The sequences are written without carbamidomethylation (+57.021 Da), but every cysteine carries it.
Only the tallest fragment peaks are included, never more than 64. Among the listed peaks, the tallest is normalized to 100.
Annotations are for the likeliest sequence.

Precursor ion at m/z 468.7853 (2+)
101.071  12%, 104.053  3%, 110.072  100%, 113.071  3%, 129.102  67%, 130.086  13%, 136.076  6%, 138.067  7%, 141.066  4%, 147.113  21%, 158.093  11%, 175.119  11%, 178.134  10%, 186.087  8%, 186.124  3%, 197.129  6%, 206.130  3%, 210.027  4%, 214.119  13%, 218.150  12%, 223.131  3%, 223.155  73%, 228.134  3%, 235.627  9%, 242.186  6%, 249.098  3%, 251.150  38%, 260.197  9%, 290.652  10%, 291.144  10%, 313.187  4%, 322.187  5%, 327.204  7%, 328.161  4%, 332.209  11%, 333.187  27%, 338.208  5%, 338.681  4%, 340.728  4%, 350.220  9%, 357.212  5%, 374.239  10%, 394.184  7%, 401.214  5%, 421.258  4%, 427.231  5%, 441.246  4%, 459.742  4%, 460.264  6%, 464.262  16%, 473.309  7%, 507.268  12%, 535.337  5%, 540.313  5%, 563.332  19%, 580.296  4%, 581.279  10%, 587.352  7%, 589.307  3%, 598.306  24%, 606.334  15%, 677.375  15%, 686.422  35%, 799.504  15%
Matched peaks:
110.07: immonium H
223.16: a2
129.10: y1-H2O
251.15: b2
686.42: y6
147.11: y1
563.33: b5
464.26: b4
799.50: y7
677.38: b6
214.12: int(VN)
130.09: y1-NH3
332.21: b3-H2O
374.24: y3
350.22: b3
260.20: y2
327.20: int(IVN)
473.31: y4
587.35: y5
242.19: y2-H2O
427.23: int(VNVN)
535.34: a5
357.21: y3-NH3
313.19: int(VNV)
328.16: int(NVN)
441.25: int(NVNL)
228.13: int(NL)
186.12: int(VN-CO)
Plausible peptides:
1. HIVNVNLK (99%)
Formula: C42H73N13O11; Theoretical neutral mass: 935.5553 Da; Error: +0.8 ppm; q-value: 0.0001

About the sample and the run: enzyme=trypsin. Recorded with HCD fragmentation (instrument: Q Exactive).